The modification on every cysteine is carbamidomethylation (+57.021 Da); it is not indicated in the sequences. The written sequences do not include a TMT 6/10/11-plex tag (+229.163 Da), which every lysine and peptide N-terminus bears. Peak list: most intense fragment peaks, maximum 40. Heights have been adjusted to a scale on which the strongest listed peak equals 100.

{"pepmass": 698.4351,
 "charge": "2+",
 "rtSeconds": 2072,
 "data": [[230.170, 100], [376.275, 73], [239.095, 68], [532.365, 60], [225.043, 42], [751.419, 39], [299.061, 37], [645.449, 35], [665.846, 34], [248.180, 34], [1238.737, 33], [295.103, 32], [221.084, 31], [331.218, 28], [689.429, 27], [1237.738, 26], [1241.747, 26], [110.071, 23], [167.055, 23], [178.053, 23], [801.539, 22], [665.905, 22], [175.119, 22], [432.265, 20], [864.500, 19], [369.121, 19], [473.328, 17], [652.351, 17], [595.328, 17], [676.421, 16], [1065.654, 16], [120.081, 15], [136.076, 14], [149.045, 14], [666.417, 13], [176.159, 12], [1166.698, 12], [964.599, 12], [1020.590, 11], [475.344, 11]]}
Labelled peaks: 136.076 -> Y immonium, 230.170 -> intact tag, 331.218 -> b1+, 376.275 -> y1+, 432.265 -> b2+, 475.344 -> y2+, 532.365 -> y3+, 595.328 -> b3+, 645.449 -> y4+, 652.351 -> b4+, 689.429 -> parent-H2O++, 751.419 -> b5+, 801.539 -> y6+, 864.500 -> b6+, 964.599 -> y7+, 1020.590 -> b8+, 1065.654 -> y8+
Plausible peptides:
#1 TTYGVIGVK (near certain, 99%)
Calculated mass: 1394.8539 Da
Protein: Small ribosomal subunit protein uS3 (rpsC, A0A6P1ZF95)
Location: 190-198
Organism: Oceanidesulfovibrio marinus
Precursor neutral mass: 1394.856 Da
Cleavage: one end was not made by the enzyme
Order taken from the database: none

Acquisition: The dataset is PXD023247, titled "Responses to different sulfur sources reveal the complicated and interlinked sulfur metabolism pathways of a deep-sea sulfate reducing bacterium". Material from Oceanidesulfovibrio marinus was analysed. Protein digestion was performed with trypsin. Recorded with HCD fragmentation (instrument: Q Exactive Plus).